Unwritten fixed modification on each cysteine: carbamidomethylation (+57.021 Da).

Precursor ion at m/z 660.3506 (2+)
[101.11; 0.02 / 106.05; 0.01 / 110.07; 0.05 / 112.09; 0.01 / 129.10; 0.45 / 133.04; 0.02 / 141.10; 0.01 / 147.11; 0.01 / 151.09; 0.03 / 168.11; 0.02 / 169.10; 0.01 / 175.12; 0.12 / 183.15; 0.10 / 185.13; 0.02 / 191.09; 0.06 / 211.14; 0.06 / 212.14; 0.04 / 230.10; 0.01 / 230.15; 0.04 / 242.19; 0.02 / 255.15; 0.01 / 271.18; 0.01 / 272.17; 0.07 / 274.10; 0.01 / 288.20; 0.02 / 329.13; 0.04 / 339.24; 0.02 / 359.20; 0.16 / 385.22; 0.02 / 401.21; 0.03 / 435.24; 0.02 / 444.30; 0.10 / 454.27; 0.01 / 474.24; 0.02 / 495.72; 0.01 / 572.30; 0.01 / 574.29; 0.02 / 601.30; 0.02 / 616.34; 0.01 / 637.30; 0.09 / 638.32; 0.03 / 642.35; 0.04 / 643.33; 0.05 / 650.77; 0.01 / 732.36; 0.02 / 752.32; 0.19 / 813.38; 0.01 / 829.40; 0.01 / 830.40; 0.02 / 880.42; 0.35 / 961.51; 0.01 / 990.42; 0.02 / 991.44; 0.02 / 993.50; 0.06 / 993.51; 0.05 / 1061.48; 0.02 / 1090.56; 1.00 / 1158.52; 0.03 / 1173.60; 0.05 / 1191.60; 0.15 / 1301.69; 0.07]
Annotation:
101.11,a1
112.09,imm. R-NH3
175.12,y1
183.15,internal PL-CO
211.14,internal PL
212.14,b2-H2O
230.15,b2
242.19,internal LK
255.15,y2-NH3
272.17,y2
339.24,internal PLK
359.20,y3
454.27,internal PLKD
474.24,y4
637.30,y5
732.36,internal PLKDYD
752.32,y6
880.42,y7
993.50,y8
1090.56,y9
1173.60,y10-H2O
1191.60,y10
Ranking:
* KTPLKDYDSPR - 99%
Modified residues: none
Chemical formula: C58H94N16O19
Calculated monoisotopic mass: 1318.6881 Da
Bond coverage: 10 of 10
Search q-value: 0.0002
Protein match: DNA gyrase subunit A (gyrA2, A0ABY3Z2N0)
Residues: 647-657
Taxon: Streptomyces rimosus
Precursor neutral mass: 1318.687 Da

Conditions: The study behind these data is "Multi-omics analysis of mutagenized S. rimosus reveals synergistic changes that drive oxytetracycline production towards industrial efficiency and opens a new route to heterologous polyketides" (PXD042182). The sample was taken from Streptomyces rimosus subsp. rimosus. Sample conditions: material: cells. Digestion: trypsin. Spectra from Q Exactive HF. Note that fragments of known charge are reported as if singly charged.